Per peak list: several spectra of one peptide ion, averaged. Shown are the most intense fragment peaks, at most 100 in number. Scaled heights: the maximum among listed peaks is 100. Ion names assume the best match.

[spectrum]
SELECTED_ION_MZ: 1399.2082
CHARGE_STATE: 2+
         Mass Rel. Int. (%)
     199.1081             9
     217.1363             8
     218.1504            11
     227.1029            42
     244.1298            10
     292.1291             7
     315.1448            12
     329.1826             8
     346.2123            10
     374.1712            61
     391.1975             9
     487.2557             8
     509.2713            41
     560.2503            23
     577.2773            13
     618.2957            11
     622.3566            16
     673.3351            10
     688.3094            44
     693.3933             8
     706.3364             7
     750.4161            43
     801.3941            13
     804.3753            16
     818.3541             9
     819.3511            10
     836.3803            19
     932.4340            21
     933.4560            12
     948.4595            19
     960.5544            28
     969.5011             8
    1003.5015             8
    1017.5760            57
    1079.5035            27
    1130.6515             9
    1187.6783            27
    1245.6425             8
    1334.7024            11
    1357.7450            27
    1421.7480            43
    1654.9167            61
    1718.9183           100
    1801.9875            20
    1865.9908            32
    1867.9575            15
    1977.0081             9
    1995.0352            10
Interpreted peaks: 218.1504 y2 | 346.2123 y3 | 509.2713 y4 | 622.3566 y5 | 693.3933 y6 | 750.4161 y7 | 960.5544 y9 | 1017.5760 y10 | 1130.6515 y11 | 1187.6783 y12 | 1421.7480 y14 | 1718.9183 y17 | 1865.9908 y18 | 618.2957 b5 | 804.3753 b6 | 932.4340 b7 | 1079.5035 b8 | 329.1826 y3-NH3 | 1357.7450 y14-CH4SO | 1654.9167 y17-CH4SO | 1801.9875 y18-CH4SO | 1977.0081 y19-NH3 | 217.1363 a2 | 199.1081 int PT | 227.1029 int PE | 292.1291 int YQ | 315.1448 int WQ | 374.1712 int PEF | 560.2503 int PEFW | 688.3094 int PEFWQ
Putative peptide: LMPEFWQFPTVSM[+15.9949]GLGPIGAIYQAK
Chance of being right: 0.99
PTMs: oxidation on M13; Calculated mass: 2796.4019 Da; Matched intensity: 81%; Cleavages seen: 15 of 24; Organism: Escherichia coli; Order not shown by the fragments: L1-F5, P9-V11, S12-M13, P17-I18, A24-K25

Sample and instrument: Source organism: Escherichia coli. The spectra were recorded with HCD fragmentation.